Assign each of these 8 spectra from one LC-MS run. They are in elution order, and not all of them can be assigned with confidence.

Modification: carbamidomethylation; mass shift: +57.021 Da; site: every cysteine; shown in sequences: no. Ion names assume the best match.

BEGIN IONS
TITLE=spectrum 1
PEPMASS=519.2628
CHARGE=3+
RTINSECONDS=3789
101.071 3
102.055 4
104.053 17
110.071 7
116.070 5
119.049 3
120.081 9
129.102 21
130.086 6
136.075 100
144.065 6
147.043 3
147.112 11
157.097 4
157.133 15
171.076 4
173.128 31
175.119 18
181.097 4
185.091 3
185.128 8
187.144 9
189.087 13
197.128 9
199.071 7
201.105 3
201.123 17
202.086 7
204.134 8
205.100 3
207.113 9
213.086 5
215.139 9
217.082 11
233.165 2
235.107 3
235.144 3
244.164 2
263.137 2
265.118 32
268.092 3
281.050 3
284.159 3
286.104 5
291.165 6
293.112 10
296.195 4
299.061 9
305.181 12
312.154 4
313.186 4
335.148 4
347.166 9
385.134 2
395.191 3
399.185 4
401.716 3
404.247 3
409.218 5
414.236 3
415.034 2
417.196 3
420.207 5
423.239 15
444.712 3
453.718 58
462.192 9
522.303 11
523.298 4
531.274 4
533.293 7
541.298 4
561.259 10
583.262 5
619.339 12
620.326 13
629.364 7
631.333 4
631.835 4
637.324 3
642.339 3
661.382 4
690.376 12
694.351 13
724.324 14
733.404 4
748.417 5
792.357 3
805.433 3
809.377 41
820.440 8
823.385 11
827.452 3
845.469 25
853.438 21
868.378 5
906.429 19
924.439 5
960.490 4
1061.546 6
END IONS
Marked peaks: 102.055 -> E immonium; 129.102 -> y1-18; 130.086 -> y1-17; 136.075 -> Y immonium; 147.112 -> y1; 204.134 -> y2; 265.118 -> a2; 293.112 -> b2; 305.181 -> y3; 313.186 -> int(PSK); 414.236 -> y8-18^2; 417.196 -> int(SLTD); 420.207 -> y4; 423.239 -> y8^2; 531.274 -> y10^2; 533.293 -> y5; 541.298 -> int(PSKLD); 631.333 -> y12^2; 631.835 -> y12^2 M+1; 642.339 -> int(PSKLDT); 661.382 -> y6; 748.417 -> y7; 827.452 -> y8-18; 845.469 -> y8; 960.490 -> y9; 1061.546 -> y10
Suggested sequence: YESLTDPSKLDTGK isolated at M+2 [very high]
Mods: none

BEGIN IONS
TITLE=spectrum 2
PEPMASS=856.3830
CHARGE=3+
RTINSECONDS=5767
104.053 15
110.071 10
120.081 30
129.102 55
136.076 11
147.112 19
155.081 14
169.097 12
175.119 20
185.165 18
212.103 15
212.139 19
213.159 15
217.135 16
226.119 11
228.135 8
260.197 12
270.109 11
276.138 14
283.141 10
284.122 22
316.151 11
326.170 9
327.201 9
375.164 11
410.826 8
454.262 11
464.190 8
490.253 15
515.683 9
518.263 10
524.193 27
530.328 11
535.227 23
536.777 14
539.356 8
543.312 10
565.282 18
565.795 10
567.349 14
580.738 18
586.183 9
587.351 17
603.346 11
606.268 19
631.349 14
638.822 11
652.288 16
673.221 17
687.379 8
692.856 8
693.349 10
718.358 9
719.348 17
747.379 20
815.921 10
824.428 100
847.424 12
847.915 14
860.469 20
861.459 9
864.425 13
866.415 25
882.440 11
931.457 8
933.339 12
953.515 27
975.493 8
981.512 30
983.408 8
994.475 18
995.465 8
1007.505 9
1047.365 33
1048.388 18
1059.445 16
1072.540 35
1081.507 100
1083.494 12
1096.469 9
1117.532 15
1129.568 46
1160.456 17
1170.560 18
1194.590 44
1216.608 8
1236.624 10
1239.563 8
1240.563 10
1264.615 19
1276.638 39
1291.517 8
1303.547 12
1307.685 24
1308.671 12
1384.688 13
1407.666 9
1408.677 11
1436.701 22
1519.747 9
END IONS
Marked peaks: 104.053 -> M immonium; 110.071 -> H immonium; 120.081 -> F immonium; 129.102 -> y1-18; 136.076 -> Y immonium; 147.112 -> y1; 530.328 -> y5; 536.777 -> y10^2; 565.282 -> y11^2; 587.351 -> y6; 638.822 -> y12^2; 747.379 -> y7; 860.469 -> y8; 975.493 -> y9; 1072.540 -> y10; 1129.568 -> y11; 1276.638 -> y12; 1407.666 -> y13; 1408.677 -> y13 M+1
Suggested sequence: EMHGESPYN(deam)IMFGPDICGPGTKK isolated at M+1 [high]; alternatively EMHGESPYNIMFGPDICGPGTKK isolated at M+2 [very low]
Mods: deamidation on N9

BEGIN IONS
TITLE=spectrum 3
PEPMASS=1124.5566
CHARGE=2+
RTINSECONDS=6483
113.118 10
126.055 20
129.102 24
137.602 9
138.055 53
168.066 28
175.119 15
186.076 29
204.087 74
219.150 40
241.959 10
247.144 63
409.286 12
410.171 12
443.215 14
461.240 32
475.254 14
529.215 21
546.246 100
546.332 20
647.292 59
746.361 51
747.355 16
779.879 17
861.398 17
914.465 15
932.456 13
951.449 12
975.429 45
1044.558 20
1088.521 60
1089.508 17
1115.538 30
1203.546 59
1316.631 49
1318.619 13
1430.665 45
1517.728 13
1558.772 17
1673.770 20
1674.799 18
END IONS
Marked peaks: 175.119 -> y1; 219.150 -> a2; 247.144 -> b2; 443.215 -> int(VDLD); 461.240 -> b4; 529.215 -> y4-17; 546.246 -> y4; 647.292 -> y5; 746.361 -> y6; 779.879 -> y13^2; 861.398 -> y7; 914.465 -> b8-17; 951.449 -> y16^2; 975.429 -> y8; 1044.558 -> b9; 1088.521 -> y9; 1115.538 -> precursor-17^2; 1203.546 -> y10; 1316.631 -> y11; 1430.665 -> y12; 1558.772 -> y13; 1673.770 -> y14
Suggested sequence: FVVDLDKNIDINDVTPNCR isolated at M+1 [very high]
Mods: only the fixed ones

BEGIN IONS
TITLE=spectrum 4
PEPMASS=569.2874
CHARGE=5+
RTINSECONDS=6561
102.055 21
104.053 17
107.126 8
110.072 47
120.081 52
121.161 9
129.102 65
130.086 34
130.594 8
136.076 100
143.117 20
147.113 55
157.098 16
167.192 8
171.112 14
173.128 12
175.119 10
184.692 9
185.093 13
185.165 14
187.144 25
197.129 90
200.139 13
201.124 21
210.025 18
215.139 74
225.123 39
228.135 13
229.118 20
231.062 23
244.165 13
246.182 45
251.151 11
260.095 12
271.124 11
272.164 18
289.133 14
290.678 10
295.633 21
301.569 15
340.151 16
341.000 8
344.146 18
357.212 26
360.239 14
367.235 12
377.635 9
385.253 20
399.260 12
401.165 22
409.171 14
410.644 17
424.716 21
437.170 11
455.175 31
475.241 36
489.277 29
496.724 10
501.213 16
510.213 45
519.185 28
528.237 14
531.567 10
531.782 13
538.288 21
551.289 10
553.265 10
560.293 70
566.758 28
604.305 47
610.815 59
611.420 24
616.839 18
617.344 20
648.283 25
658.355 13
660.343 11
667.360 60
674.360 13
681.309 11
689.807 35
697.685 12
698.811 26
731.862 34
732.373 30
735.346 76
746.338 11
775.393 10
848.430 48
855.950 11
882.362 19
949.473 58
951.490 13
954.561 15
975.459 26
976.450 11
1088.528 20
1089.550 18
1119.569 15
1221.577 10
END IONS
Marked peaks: 102.055 -> E immonium; 110.072 -> H immonium; 129.102 -> y1-18; 130.086 -> y1-17; 136.076 -> Y immonium; 147.113 -> y1; 246.182 -> y2; 260.095 -> b4^2; 271.124 -> b2-18; 289.133 -> b2; 357.212 -> y3-18; 501.213 -> b8-18^2; 510.213 -> b8^2; 519.185 -> b4; 538.288 -> y4; 566.758 -> b9^2; 610.815 -> y10^2; 648.283 -> b10^2; 658.355 -> y11-18^2; 667.360 -> y11^2; 689.807 -> b11-18^2; 698.811 -> b11^2; 746.338 -> b12-18^2; 855.950 -> y14^2; 882.362 -> b7; 975.459 -> y8-18; 1088.528 -> b18^2
Suggested sequence: CKDDVYTHLYTLIVKPDNT(fo)YEVK [moderate]

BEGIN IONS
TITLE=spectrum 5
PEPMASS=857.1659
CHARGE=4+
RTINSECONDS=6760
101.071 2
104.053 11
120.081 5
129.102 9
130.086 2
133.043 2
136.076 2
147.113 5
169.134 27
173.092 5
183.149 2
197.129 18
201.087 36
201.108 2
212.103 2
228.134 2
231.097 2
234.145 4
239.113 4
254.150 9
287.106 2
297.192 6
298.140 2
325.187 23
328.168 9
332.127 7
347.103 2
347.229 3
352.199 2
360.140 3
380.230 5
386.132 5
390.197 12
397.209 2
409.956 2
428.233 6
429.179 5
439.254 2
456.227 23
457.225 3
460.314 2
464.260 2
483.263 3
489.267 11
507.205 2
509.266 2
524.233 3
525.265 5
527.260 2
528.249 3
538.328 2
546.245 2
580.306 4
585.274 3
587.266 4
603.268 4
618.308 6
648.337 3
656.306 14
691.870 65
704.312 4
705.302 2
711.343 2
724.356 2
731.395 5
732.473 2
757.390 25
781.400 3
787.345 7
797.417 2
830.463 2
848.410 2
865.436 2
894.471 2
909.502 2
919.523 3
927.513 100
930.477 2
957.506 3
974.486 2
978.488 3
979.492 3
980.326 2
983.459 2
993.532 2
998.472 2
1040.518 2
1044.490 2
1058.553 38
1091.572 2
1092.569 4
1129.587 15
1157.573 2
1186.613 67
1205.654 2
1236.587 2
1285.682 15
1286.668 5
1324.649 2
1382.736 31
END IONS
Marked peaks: none
Suggested sequence: none found

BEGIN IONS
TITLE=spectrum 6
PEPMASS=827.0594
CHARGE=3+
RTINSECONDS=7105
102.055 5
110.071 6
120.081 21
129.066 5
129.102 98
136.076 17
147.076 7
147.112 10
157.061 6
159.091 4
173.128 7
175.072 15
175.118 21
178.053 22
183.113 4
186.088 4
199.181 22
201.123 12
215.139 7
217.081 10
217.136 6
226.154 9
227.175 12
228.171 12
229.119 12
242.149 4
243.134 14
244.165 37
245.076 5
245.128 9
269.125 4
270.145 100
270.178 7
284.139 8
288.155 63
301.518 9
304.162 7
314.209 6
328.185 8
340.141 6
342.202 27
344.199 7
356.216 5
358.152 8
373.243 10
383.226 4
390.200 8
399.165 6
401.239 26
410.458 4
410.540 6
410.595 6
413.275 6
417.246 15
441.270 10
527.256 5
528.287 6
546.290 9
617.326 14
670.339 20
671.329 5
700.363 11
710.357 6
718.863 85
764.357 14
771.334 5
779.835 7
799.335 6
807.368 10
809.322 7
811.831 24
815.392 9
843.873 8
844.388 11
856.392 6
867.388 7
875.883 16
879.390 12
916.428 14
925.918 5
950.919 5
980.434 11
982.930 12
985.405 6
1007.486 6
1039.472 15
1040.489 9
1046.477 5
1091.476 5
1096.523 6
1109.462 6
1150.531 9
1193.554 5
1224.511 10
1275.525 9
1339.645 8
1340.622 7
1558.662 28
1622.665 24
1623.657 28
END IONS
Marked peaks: 102.055 -> E immonium; 147.076 -> a2; 157.061 -> b2-18; 159.091 -> W immonium; 175.072 -> b2; 175.118 -> y1; 270.145 -> b3-18; 288.155 -> b3; 304.162 -> y2; 314.209 -> int(SLL); 328.185 -> int(IDV); 342.202 -> int(LID); 373.243 -> a4; 383.226 -> b4-18; 399.165 -> int(PWD); 401.239 -> b4; 417.246 -> y3; 441.270 -> int(LIDV); 546.290 -> y4; 617.326 -> y5; 700.363 -> y6-64; 764.357 -> y6; 779.835 -> y13-64^2; 811.831 -> y13^2; 815.392 -> y7-64; 875.883 -> y14^2; 879.390 -> y7; 980.434 -> y8; 982.930 -> y16^2; 1039.472 -> y17^2; 1091.476 -> y9-18; 1224.511 -> y10; 1275.525 -> y11-64; 1558.662 -> y13-64; 1622.665 -> y13; 1623.657 -> y13 M+1
Suggested sequence: SSLLIDVKPWDDETDM(ox)AELER isolated at M+1 [very high]
Mods: oxidation on M16

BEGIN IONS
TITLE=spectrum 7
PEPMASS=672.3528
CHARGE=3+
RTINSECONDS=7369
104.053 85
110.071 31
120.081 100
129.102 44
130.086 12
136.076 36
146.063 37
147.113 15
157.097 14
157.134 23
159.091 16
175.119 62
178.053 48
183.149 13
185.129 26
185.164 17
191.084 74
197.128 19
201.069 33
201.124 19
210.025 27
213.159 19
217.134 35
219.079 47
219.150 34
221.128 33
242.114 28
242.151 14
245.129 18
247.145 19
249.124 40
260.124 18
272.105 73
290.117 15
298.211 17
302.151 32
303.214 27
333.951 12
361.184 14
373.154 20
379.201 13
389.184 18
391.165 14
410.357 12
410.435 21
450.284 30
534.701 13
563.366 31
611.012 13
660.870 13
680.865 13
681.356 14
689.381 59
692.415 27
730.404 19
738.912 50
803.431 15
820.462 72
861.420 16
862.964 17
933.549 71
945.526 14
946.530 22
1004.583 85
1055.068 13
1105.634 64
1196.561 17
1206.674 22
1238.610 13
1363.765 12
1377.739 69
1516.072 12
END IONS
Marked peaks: 104.053 -> M immonium; 120.081 -> F immonium; 129.102 -> int(VG-28); 157.097 -> int(VG); 157.134 -> int(AI-28); 175.119 -> y1; 185.129 -> int(AI); 191.084 -> a2; 201.069 -> b2-18; 217.134 -> y3-17^2; 219.079 -> b2; 219.150 -> int(FV-28); 221.128 -> int(TF-28); 242.114 -> int(SAT-18); 242.151 -> int(IQ); 247.145 -> int(FV); 249.124 -> int(TF); 260.124 -> int(SAT); 272.105 -> b3-18; 290.117 -> b3; 303.214 -> y2; 373.154 -> b4-18; 391.165 -> b4; 450.284 -> y3; 563.366 -> y4; 660.870 -> y11^2; 680.865 -> y12-17^2; 689.381 -> y12^2; 692.415 -> y5; 730.404 -> y13-17^2; 738.912 -> y13^2; 803.431 -> y6-17; 820.462 -> y6; 862.964 -> y15^2; 933.549 -> y7; 1004.583 -> y8; 1105.634 -> y9; 1206.674 -> y10; 1377.739 -> y12
Suggested sequence: MSATFVGNTTAIQEIFKR isolated at M+1 [very high]
Mods: none

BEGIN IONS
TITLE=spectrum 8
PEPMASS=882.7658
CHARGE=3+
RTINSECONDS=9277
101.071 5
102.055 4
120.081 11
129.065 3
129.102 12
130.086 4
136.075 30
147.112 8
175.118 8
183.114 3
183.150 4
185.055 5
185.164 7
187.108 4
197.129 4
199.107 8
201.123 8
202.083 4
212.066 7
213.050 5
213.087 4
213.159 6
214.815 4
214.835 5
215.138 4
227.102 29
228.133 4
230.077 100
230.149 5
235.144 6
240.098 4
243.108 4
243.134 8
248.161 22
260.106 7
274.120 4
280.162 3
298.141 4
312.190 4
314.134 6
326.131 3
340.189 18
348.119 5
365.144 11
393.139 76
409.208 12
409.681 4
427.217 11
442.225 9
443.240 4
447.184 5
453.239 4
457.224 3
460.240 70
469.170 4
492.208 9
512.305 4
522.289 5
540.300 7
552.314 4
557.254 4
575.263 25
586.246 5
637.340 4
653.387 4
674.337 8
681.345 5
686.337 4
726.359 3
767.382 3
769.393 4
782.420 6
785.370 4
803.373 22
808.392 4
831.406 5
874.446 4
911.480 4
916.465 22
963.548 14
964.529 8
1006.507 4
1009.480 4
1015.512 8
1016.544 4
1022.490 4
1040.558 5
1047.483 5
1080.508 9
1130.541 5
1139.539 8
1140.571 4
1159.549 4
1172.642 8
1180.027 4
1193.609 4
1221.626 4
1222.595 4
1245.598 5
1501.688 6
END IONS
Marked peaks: 101.071 -> Q immonium; 102.055 -> E immonium; 129.102 -> y1-18; 130.086 -> y1-17; 136.075 -> Y immonium; 147.112 -> y1; 183.114 -> int(IS-18); 185.164 -> int(VI-28); 197.129 -> int(VP); 199.107 -> int(PE-28); 201.123 -> int(IS); 202.083 -> a2; 212.066 -> b2-18; 213.050 -> b2-17; 213.087 -> int(DP); 213.159 -> int(VI); 215.138 -> int(EI-28); 227.102 -> int(PE); 230.077 -> b2; 230.149 -> y2-18; 243.108 -> int(QN); 243.134 -> int(EI); 248.161 -> y2; 314.134 -> int(PDT); 365.144 -> a3; 393.139 -> b3; 427.217 -> int(PEIS); 442.225 -> y4-18; 457.224 -> int(DVIE); 460.240 -> y4; 492.208 -> b4; 540.300 -> int(PEISL); 557.254 -> y5-18; 575.263 -> y5; 653.387 -> int(PEISLL); 674.337 -> y6; 785.370 -> y7-18; 803.373 -> y7; 916.465 -> y8; 1015.512 -> y9; 1130.541 -> y10; 1501.688 -> y13
Suggested sequence: DNYVPEISLLEQNDVIEVDPDTK isolated at M+1 [high]
Mods: none

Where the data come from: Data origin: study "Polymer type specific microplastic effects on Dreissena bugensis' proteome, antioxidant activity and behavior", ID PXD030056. The sample was obtained from Dreissena rostriformis bugensis. Recorded for this sample: material: digestive gland. Protease for the digest: trypsin. Spectra were acquired on Q Exactive HF-X.